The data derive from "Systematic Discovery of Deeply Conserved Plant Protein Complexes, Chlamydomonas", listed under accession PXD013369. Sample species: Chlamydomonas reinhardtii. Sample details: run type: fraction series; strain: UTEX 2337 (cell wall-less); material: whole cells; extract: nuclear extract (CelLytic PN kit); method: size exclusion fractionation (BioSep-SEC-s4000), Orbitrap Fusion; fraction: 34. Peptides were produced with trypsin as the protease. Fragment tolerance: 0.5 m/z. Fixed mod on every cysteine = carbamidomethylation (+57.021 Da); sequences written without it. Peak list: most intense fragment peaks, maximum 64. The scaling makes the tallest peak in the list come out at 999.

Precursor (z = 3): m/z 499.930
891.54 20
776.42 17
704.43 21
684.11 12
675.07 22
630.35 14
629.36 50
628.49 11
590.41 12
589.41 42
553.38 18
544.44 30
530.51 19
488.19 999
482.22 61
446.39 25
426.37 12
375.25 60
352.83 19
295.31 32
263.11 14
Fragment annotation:
* 295.31 = y5++
* 375.25 = y3
* 446.39 = b7-H2O++
* 488.19 = y4
* 589.41 = y5
* 590.41 = y5 isotope
* 629.36 = b5-H2O
* 630.35 = b5-H2O isotope
* 675.07 = b11-H2O++
* 704.43 = y6
* 891.54 = b7-H2O
Ranking: {"EIKFEFDTIDKL": "high, 99%"}
Modified residues: none
Formula: C70H108N14O22
Monoisotopic mass: 1496.7763 Da
Share of listed intensity explained: 86%
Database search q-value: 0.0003
Protein match: Ribulose bisphosphate carboxylase large chain (rbcL, P00877)
Residues: 464-475
Stretches of unproven order: E1-F6, D10-L12